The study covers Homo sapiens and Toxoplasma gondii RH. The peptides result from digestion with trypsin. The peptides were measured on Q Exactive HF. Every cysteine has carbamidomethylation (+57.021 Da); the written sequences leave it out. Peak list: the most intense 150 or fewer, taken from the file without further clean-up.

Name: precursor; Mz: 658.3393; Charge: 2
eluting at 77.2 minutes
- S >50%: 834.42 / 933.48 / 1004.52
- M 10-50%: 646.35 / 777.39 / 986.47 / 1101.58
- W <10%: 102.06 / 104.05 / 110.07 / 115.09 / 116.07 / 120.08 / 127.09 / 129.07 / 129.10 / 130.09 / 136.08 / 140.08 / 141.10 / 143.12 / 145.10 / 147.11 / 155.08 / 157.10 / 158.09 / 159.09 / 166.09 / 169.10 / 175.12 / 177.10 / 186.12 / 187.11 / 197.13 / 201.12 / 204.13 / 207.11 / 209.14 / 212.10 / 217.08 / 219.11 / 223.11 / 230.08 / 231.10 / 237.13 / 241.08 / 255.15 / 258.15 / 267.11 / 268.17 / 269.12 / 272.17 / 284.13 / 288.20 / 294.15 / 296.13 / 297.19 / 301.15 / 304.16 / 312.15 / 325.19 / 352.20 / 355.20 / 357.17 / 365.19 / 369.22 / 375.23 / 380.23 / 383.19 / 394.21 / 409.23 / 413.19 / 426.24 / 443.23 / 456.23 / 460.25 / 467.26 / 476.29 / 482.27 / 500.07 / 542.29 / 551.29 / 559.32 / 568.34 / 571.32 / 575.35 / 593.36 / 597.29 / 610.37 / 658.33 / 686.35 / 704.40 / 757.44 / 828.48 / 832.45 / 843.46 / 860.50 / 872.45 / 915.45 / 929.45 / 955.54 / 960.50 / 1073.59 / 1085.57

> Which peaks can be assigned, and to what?
y8 834.42, y9 933.48, y10 1004.52, y11 1101.58, y6 646.35, y7 777.39, PA internal 169.10, y11²⁺ 551.29, y4 460.25, VPA internal 268.17, y5 559.32, a2 187.11, PA-CO internal 141.10, y1 175.12, b4 383.19, PAVG internal 325.19, b3 312.15, VG-CO internal 129.10, y4-NH3 443.23, a4 355.20, b5 482.27, PAVGM internal 456.23, b4-H2O 365.19, y2 304.16, b3-H2O 294.15, VP internal 197.13, y1-NH3 158.09, VG internal 157.10, imm(E) 102.06, imm(M) 104.05

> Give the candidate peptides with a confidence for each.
{"DVPAVGMSVGVER": "99%"}
Apparently also in the isolation window: TEEQAFALGPPR, charge 2, m/z 658.34; its peaks: b2 231.10, y2 272.17, y3 369.22, y4 426.24, y7 757.44, y8 828.48, y10 1085.57